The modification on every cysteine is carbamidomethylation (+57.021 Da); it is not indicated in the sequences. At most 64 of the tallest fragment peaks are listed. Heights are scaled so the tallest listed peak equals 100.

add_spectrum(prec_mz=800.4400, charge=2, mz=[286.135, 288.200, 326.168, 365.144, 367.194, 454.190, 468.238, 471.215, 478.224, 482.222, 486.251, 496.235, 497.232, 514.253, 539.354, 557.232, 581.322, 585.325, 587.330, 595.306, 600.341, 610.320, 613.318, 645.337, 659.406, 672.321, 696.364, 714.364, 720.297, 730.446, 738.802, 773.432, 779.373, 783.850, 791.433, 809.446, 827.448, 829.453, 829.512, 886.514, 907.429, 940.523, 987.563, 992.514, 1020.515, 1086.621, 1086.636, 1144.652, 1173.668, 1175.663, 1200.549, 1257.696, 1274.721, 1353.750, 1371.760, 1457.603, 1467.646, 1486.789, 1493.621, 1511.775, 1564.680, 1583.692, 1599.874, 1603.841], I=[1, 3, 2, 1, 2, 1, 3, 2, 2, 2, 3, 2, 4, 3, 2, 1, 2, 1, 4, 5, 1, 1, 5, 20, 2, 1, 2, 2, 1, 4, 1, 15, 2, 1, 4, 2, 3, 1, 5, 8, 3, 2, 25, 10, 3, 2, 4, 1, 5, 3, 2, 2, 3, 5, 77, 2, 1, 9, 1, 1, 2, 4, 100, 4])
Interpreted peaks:
| m/z | ion |
|---|---|
| 288.200 | y2 +IR |
| 645.337 | y5 +PME |
| 773.432 | y6 +K |
| 886.514 | y7 +L |
| 987.563 | y8 +T |
| 1086.636 | y9 +V |
| 1173.668 | y10 +S |
| 587.330 | y10++ |
| 1274.721 | y11 +T |
| 1371.760 | y12 +P |
| 1486.789 | y13 +D |
| 326.168 | b3 +LDP |
| 514.253 | b5 +TS |
| 613.318 | b6 +V |
| 714.364 | b7 +T |
| 827.448 | b8 +L |
| 1257.696 | y11-NH3 |
| 1353.750 | y12-H2O |
| 496.235 | b5-H2O |
| 595.306 | b6-H2O |
| 696.364 | b7-H2O |
| 809.446 | b8-H2O |
| 486.251 | a5 |
| 585.325 | a6 |
| 791.433 | p-H2O++ |
| 1599.874 | p |
Interpretation: LDPTSVTLKPMEIR
Probability correct: 99%
Modified residues: none
Chemical formula: C70H122N18O22S
Calculated monoisotopic mass: 1598.8702 Da
Precursor error: -3.0 ppm
Bonds covered: 10 of 13
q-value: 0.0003
Species: Mus musculus
Observed mass: 1598.865 Da
Residues the ladder does not order: P10-E12, I13-R14

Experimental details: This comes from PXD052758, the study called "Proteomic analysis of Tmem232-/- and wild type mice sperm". This one is from Mus musculus. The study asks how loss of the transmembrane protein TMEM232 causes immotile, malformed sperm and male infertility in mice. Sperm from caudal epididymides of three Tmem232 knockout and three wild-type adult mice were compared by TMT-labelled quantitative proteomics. Proteins were proteolysed with trypsin. Analysis was carried out on timsTOF Pro. These are deconvoluted peaks, so an ion of higher charge, the precursor included, can appear at its 1+ m/z.